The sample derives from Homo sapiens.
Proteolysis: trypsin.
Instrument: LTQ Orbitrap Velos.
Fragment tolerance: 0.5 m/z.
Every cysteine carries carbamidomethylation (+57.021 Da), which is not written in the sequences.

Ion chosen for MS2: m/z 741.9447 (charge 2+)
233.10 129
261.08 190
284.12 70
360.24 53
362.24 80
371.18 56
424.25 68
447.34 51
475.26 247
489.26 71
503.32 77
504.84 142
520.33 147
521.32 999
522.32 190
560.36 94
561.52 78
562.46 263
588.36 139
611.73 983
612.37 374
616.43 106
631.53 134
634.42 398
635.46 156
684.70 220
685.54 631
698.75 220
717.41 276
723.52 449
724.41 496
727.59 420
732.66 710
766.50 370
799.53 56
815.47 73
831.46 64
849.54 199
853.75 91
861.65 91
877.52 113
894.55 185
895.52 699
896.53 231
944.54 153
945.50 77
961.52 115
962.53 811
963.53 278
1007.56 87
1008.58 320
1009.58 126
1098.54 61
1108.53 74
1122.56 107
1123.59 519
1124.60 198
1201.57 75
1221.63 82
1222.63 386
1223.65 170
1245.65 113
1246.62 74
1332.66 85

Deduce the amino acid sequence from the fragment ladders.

The 2+ precursor at m/z 741.9447 corresponds to a neutral mass of 1481.875 Da.

y series, C-terminal end first, starting from the mass of water plus a proton (19.018):
y(n) 424.25: +405.23 = a gap, left open
y(n) 521.32: +97.07 = P
y(n) 634.42: +113.10 = L/I
y(n) 766.50: +132.08 = a gap, left open
y(n) 895.52: +129.02 = E
y(n) 1008.58: +113.06 = L/I
y(n) 1123.59: +115.01 = D
y(n) 1222.63: +99.04 = V
The last y ion falls 260.25 short of MH+, which corresponds to a gap that could be E + M, or F + L/I, or L/I + M(+15.99), or P + Y

The b-ion series, read from the N-terminus, with a start of 1.007 (one proton):
b2 261.08: +260.07 = a gap that could be E + M, or F + L/I, or L/I + M(+15.99), or P + Y
b3 360.24: +99.16 = V
b4 475.26: +115.02 = D
b5 588.36: +113.10 = L/I
b6 717.41: +129.05 = E
b(n) 849.54: +132.13 = a gap, left open
b(n) 962.53: +112.99 = L/I
b(n) 1245.65: +283.12 = a gap that could be P + W
b(n) 1332.66: +87.01 = S
Delta (MH+ - H2O - last b): 132.21 = a gap, left open

Across the two ladders, b 1245.65 to the complement of y 424.25: 186.01 = W

Partial sequence: <gap 260.07>VDLE<gap 132.13>LPWS<gap 132.21>. L is written for L/I.

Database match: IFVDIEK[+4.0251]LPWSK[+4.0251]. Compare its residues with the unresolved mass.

260.07 Da is IF, whose residues add up to 260.152.
132.13 Da is K[+4.0251], whose residues add up to 132.120.
132.21 Da is K[+4.0251], whose residues add up to 132.120.
Total: 1481.873 Da calculated, 1481.875 Da from the precursor.

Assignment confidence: 99%
Identified fragments:
mz,ion
424.25,y3
521.32,y4
634.42,y5
766.50,y6
895.52,y7
1008.58,y8
504.84,y8²⁺
1123.59,y9
562.46,y9²⁺
1222.63,y10
611.73,y10²⁺
685.54,y11²⁺
261.08,b2
360.24,b3
475.26,b4
588.36,b5
717.41,b6
849.54,b7
962.53,b8
1245.65,b10
1332.66,b11
503.32,y4-H2O
616.43,y5-H2O
877.52,y7-H2O
831.46,b7-H2O
944.54,b8-H2O
233.10,a2
447.34,a4
560.36,a5
732.66,prec-H2O²⁺
522.32,y4 13C
635.46,y5 13C
896.53,y7 13C
963.53,b8 13C
1009.58,y8 13C
1124.60,y9 13C
1223.65,y10 13C
1246.62,b10 13C